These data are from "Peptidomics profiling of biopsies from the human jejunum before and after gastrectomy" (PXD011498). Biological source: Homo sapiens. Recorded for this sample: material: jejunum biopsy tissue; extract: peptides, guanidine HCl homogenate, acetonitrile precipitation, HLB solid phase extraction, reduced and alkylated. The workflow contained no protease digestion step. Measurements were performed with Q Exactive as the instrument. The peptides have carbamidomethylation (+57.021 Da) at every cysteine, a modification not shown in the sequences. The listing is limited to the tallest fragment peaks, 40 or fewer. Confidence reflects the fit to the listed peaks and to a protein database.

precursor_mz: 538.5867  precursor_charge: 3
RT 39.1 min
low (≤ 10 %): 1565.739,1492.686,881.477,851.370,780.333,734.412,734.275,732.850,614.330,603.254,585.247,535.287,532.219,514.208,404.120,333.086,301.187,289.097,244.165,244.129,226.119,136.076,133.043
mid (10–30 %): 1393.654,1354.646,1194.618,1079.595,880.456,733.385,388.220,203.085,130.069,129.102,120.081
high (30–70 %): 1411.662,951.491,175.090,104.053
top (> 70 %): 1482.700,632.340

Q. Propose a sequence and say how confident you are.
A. MAGCDKAFTPFSGPK [0.99]

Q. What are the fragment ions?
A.
244.165	y2
301.187	y3
388.220	y4
535.287	y5
632.340	y6
733.385	y7
880.456	y8
951.491	y9
1079.595	y10
1194.618	y11
1354.646	y12
1411.662	y13
1482.700	y14
203.085	b2
129.102	y1-H2O
614.330	y6-H2O
1393.654	y13-H2O
732.850	y14-H2O++
175.090	a2
244.129	int(DK)
289.097	int(AGC)
333.086	int(GCD)
104.053	M immonium
120.081	F immonium
133.043	C(cam) immonium